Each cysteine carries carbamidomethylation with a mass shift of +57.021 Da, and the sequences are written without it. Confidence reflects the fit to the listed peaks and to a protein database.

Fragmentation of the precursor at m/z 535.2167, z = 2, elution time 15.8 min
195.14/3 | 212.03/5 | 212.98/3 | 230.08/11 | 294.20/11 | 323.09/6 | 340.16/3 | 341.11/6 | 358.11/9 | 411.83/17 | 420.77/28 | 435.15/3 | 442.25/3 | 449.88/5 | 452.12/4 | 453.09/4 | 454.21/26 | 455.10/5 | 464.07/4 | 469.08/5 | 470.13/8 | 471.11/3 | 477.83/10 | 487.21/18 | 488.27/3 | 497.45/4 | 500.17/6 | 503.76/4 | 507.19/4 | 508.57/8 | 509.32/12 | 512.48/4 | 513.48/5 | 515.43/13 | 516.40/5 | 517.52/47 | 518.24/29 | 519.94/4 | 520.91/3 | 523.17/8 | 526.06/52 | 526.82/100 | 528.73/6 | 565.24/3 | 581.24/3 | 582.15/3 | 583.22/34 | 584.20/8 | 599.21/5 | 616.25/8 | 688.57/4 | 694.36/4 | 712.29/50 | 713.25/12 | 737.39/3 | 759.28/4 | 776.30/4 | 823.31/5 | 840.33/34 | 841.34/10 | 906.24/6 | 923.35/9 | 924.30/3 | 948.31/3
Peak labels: y2+ +FK at 294.20, y3+ +C at 454.21, y4+ +E at 583.22, y5+ +E at 712.29, y6+ +Q at 840.33, y6++ at 420.77, y7++ +N at 477.83, b2+ +DN at 230.08, b3+ +Q at 358.11, b4+ +E at 487.21, b5+ +E at 616.25, b6+ +C at 776.30, b7+ +F at 923.35, y4-H2O+ at 565.24, y5-H2O+ at 694.36, y6-NH3+ at 823.31, y6-H2O++ at 411.83, b2-H2O+ at 212.03, b3-H2O+ at 340.16, b3-NH3+ at 341.11, b4-NH3+ at 470.13, b5-NH3+ at 599.21, b6-NH3+ at 759.28, b7-NH3+ at 906.24, precursor-H2O++ at 526.06, y3+ isotope at 455.10, b4-NH3+ isotope at 471.11, b4+ isotope at 488.27, y4+ isotope at 584.20, y5+ isotope at 713.25, y6+ isotope at 841.34, b7+ isotope at 924.30
Candidate sequences:
1. DNQEECFK 0.99
Elemental formula: C43H64N12O18S
Calculated mass: 1068.4182 Da
Share of listed intensity explained: 57%
Bond coverage: 7 of 7
Measured neutral mass: 1068.419 Da
Residues whose order the peaks leave open: none

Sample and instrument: Conditions of this sample: run type: standard; material: synthetic tryptic peptide pool. Spectra were acquired by CID fragmentation; the instrument was Orbitrap Fusion ETD. Low-resolution MS/MS; allow 0.5 m/z on fragment masses. Material: synthetic peptides.